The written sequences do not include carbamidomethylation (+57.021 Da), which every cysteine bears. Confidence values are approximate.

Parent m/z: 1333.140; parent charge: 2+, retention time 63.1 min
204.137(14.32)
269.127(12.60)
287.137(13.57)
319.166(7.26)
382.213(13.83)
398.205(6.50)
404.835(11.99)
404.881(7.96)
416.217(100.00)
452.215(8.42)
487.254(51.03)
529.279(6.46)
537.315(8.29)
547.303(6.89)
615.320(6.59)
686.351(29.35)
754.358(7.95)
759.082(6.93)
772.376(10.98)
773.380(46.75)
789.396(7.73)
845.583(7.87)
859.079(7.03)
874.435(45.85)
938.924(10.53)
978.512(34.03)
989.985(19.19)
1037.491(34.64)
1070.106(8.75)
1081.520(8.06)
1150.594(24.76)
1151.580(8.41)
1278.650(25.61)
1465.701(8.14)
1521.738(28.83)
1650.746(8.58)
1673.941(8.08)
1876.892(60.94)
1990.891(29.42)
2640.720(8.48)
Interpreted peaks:
- 204.137: y2
- 269.127: b3-H2O
- 287.137: b3
- 319.166: y3
- 382.213: b4-H2O
- 398.205: y4-H2O
- 416.217: y4
- 487.254: y5
- 529.279: b5-H2O
- 615.320: y6
- 686.351: y7
- 772.376: b7-NH3
- 773.380: y8
- 789.396: b7
- 874.435: y9
- 938.924: y17++
- 1037.491: y10
- 1150.594: y11
- 1278.650: y12
- 1521.738: y14
- 1650.746: y15
- 1876.892: y17
- 1990.891: y18
Sequence: GQTLFQNPEEGWQLYTSAQAPDGK (99%)
PTMs: none | Molecular formula: C118H173N31O40 | Monoisotopic mass: 2664.2456 Da | Intensity explained: 77% | Taxon: Homo sapiens | Observed mass: 2664.265 Da | Order taken from the database: G1-T3, L4-Q6, P8-E9, G11-W12, G23-K24

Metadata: Sample organism: Homo sapiens. Fragmentation = HCD.